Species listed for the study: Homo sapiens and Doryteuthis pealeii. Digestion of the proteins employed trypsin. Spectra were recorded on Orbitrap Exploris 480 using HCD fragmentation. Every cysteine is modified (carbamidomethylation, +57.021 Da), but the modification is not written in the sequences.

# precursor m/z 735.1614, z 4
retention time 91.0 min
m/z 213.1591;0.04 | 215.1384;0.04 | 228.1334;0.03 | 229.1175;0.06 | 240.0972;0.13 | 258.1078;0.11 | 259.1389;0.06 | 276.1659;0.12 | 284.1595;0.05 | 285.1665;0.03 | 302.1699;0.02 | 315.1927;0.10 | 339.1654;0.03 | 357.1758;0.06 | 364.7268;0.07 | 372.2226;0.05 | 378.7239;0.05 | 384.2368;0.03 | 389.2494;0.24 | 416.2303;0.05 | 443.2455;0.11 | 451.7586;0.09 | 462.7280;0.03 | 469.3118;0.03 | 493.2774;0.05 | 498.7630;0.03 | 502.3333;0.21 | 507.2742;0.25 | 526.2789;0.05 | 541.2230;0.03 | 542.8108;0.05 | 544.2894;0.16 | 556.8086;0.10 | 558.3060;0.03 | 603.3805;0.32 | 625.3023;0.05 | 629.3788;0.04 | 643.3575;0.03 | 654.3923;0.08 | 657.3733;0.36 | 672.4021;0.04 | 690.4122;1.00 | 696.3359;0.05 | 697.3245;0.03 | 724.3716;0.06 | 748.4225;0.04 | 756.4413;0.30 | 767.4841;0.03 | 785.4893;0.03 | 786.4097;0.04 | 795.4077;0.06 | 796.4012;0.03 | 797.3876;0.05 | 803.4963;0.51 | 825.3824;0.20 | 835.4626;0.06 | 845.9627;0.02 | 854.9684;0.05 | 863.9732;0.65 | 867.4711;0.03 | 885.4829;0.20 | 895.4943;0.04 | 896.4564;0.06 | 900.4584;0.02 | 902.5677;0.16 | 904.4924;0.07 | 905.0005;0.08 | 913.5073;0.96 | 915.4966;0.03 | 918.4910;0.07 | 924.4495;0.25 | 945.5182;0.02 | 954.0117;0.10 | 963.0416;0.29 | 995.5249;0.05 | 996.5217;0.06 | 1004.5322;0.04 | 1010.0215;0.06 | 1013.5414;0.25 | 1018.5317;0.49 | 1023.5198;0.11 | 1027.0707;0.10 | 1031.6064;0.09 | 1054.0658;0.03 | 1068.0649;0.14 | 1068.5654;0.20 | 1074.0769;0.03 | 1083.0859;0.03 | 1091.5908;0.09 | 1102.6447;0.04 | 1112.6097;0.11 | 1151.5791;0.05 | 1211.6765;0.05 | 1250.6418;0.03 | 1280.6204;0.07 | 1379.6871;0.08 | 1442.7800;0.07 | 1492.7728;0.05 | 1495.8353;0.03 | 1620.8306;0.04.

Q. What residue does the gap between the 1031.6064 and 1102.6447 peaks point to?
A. Spacing 71.0383 -> alanine (A), residue mass 71.0371.

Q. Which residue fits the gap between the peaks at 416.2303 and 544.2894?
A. A gap of 128.0591 fits glutamine (Q), residue mass 128.0586.

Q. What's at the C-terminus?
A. The residue is arginine (R).

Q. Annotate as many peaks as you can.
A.
- y2, 276.1659
- y3, 389.2494
- y4, 502.3333
- y5, 603.3805
- y6, 690.4122
- y7, 803.4963
- y8, 902.5677
- y9, 1031.6064
- y10, 1102.6447
- y13, 1442.7800
- y15++, 835.4626
- y16++, 863.9732
- y17++, 913.5073
- y18++, 963.0416
- y19++, 1027.0707
- y20++, 1091.5908
- b4, 416.2303
- b5, 544.2894
- b6, 657.3733
- b7, 756.4413
- b7++, 378.7239
- b8, 885.4829
- b8++, 443.2455
- b9, 1013.5414
- b9++, 507.2742
- b10, 1112.6097
- b10++, 556.8086
- b11, 1211.6765
- b14, 1495.8353
- b14++, 748.4225
- b17++, 918.4910
- b18++, 954.0117
- b19++, 1018.5317
- b20++, 1068.0649
- y2-NH3, 259.1389
- y3-NH3, 372.2226
- y6-H2O, 672.4021
- y7-H2O, 785.4893
- y16-H2O++, 854.9684
- y17-NH3++, 905.0005
- y20-NH3++, 1083.0859
- b5-H2O, 526.2789
- b8-H2O, 867.4711
- b9-H2O, 995.5249
- b9-NH3, 996.5217
- b9-NH3++, 498.7630
- b19-NH3++, 1010.0215
- a6, 629.3788
- int. IV, 213.1591
- int. TI, 215.1384
- int. QV, 228.1334
- int. VE, 229.1175
- int. EQ-H2O, 240.0972
- int. EQ, 258.1078
- int. LST-H2O, 284.1595
- int. GAR, 285.1665
- int. LST, 302.1699
- int. VEQ-H2O, 339.1654
- int. VEQ, 357.1758
- int. VGAR, 384.2368
- int. KQIV, 469.3118
- int. PNEAE, 541.2230
- b20++ M+1, 1068.5654

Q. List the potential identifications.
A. VGMKQIVEQVVGARPNEAEVLSTILTR (confident, 99%)